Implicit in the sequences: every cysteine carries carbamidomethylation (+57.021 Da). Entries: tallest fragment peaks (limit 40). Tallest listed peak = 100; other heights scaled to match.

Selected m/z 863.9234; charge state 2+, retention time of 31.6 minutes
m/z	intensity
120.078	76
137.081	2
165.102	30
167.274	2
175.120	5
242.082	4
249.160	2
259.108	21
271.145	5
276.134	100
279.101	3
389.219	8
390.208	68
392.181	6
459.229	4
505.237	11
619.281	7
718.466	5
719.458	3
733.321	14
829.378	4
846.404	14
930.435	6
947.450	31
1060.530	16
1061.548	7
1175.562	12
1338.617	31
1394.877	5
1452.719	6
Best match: FQIYDITLNNN[+0.9840]GASR (confident)
Modified residues: deamidation on N11 | Elemental formula: C75H115N21O26 | Monoisotopic mass: 1725.8322 Da | Precursor error: +0.0 ppm | Cleavages seen: 11 of 14 | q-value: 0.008 | Protein match: Carbohydrate binding domain cbm49 protein (ACA1_377670, L8GSU2)
Identified fragments: 175.120 y1, 390.208 y4, 505.237 y5, 619.281 y6, 733.321 y7, 846.404 y8, 947.450 y9, 1060.530 y10, 1175.562 y11, 1338.617 y12, 276.134 b2, 389.219 b3, 829.378 y8-NH3, 930.435 y9-NH3, 259.108 b2-NH3, 392.181 int IYD, 120.078 Imm-F

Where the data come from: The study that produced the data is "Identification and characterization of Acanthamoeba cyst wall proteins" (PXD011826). Sample species: Acanthamoeba castellanii str. Neff. Sample details: strain: Neff; material: purified mature cyst walls. The proteins were cleaved with trypsin.